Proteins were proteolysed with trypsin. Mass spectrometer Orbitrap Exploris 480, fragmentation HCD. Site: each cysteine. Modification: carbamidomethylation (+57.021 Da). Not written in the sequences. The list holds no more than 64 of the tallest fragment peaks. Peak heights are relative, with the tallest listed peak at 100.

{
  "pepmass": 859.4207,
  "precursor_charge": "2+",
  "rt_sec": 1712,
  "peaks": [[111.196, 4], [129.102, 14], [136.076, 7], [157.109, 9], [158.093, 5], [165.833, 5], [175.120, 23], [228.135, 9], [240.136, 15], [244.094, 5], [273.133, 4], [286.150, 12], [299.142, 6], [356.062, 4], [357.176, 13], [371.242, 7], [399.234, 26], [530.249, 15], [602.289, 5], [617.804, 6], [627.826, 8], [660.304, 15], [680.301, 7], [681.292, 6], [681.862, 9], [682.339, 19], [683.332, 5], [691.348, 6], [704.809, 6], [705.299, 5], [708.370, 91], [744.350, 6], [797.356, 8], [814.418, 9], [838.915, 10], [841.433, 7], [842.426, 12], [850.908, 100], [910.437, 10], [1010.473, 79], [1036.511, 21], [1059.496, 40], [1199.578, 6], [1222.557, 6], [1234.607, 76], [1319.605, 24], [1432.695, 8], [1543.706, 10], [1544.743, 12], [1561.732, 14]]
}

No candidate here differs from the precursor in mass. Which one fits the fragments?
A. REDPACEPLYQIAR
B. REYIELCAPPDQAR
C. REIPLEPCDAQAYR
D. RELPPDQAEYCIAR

(D)
The counts of b and y ions that match are 6 for A, 6 for B, 9 for C and 15 for D.

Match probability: 99%
Peak assignments:
y1: 175.120
y5: 682.339
y8: 1010.473
y10: 1222.557
y11: 1319.605
y11²⁺: 660.304
y12: 1432.695
y13: 1561.732
b2: 286.150
b3: 399.234
b6: 708.370
b9: 1036.511
b10: 1199.578
b11²⁺: 680.301
b13: 1543.706
y1-H2O: 157.109
y1-NH3: 158.093
b6-NH3: 691.348
a3: 371.242
precursor-NH3²⁺: 850.908
internal DQ: 244.094
Imm-Y: 136.076